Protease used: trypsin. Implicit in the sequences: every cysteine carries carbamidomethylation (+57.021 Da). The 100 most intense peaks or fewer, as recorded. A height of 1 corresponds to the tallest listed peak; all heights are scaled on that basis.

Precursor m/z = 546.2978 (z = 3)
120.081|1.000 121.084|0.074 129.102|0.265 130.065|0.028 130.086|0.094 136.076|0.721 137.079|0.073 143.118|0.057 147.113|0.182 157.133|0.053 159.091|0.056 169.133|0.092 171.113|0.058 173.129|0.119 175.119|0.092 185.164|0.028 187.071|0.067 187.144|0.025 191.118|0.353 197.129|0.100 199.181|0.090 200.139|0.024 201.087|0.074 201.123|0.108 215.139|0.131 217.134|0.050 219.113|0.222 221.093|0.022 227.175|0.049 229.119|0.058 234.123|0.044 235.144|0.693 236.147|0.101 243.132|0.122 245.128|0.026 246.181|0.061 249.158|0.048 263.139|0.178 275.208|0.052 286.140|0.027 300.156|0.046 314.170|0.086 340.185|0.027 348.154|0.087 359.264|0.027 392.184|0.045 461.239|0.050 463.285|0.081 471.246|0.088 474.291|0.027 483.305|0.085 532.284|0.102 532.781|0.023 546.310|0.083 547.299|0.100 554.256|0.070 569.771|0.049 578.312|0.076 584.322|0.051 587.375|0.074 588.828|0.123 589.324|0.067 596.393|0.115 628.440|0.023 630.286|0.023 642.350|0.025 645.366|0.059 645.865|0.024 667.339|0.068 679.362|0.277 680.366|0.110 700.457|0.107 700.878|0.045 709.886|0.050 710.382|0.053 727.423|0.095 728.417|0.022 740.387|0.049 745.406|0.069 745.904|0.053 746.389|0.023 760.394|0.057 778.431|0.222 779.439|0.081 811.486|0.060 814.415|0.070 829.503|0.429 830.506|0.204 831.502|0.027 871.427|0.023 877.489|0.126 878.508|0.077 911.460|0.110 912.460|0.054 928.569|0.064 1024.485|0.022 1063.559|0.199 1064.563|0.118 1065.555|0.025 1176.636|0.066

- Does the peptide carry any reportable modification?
  Nope.

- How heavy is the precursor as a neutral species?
  It is 1635.872 Da, since (m/z − 1.00728) × 3 gives that value.

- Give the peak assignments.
    120.081 F immonium
  121.084 F immonium iso1
  129.102 y(1)-H2O
  130.086 y(1)-NH3
  147.113 y(1)
  191.118 a(2)
  219.113 b(2)
  275.208 y(2)
  286.140 internal-GEV
  300.156 internal-LGE
  314.170 internal-AEL
  340.185 y(6) 2+
  348.154 b(3)
  461.239 b(4)
  463.285 y(4)
  532.284 y(10) 2+
  532.781 y(10) 2+ iso1
  578.312 y(5)
  588.828 y(11) 2+
  645.366 y(12) 2+
  645.865 y(12) 2+ iso1
  679.362 y(6)
  680.366 y(6) iso1
  700.878 y(13)-H2O 2+
  709.886 y(13) 2+
  710.382 y(13) 2+ iso1
  745.406 y(14) 2+
  745.904 y(14) 2+ iso1
  760.394 b(7)
  778.431 y(7)
  779.439 y(7) iso1
  877.489 y(8)
  1063.559 y(10)
  1064.563 y(10) iso1
  1176.636 y(11)

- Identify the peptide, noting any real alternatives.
  FAELLGEVVTDSTKK - 99%

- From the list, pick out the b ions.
  b2, b3, b4 and b7.

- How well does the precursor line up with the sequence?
  Since the calculated m/z is 546.2979, the error works out to -0.2 ppm.

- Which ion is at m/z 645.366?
  The peak at m/z 645.366 is the ion y(12) 2+, which here means the last 12 residues (LLGEVVTDSTKK), charge 2+.